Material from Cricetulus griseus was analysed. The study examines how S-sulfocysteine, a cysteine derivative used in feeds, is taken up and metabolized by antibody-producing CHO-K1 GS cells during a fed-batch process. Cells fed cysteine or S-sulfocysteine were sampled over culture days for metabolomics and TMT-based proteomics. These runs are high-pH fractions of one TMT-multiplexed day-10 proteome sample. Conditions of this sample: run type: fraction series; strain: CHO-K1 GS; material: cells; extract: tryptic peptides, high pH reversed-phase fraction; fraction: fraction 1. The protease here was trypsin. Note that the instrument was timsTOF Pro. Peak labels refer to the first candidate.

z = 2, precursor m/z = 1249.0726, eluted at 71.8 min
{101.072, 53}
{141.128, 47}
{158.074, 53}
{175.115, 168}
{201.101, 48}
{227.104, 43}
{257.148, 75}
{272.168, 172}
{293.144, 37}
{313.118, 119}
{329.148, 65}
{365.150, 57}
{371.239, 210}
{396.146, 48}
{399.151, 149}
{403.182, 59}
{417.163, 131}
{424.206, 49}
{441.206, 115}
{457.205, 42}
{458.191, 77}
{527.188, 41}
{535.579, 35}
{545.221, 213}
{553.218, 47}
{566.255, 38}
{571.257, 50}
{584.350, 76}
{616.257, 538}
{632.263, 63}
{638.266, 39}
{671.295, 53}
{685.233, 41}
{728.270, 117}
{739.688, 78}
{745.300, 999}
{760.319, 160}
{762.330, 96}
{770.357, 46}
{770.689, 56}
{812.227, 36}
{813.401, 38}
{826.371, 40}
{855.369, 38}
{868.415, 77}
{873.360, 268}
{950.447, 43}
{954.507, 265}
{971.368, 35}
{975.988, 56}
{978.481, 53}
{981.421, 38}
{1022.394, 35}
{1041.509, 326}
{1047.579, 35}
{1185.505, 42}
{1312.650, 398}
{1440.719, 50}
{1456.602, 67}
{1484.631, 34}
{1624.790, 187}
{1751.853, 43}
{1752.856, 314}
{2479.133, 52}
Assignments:
272.168,y(2)
371.239,y(3)
584.350,y(5)
954.507,y(9)
1312.650,y(13)
1440.719,y(14)
1624.790,y(16)
1752.856,y(17)
417.163,b(4)
545.221,b(5)
616.257,b(6)
745.300,b(7)
873.360,b(8)
1185.505,b(11)
1456.602,b(14)
868.415,y(17)-NH3++
399.151,b(4)-H2O
728.270,b(7)-NH3
329.148,internal-EQA
441.206,internal-QPSQ
457.205,internal-QAEQ
458.191,internal-EQAE
101.072,Imm-Q
Peptide call: [+42.0106]-ASSEQAEQPSQPSSSPGSENVVPR
Confidence: high
Mods: acetylation on the N-terminus
Chemical formula: C101H161N31O43
Share of listed intensity explained: 64%
Cleavages seen: 12 of 23
Protein match: Peroxisomal membrane protein PEX14 (Pex14, A0A8C2N2E8)
Residues: 2-25
Taxon: Cricetulus griseus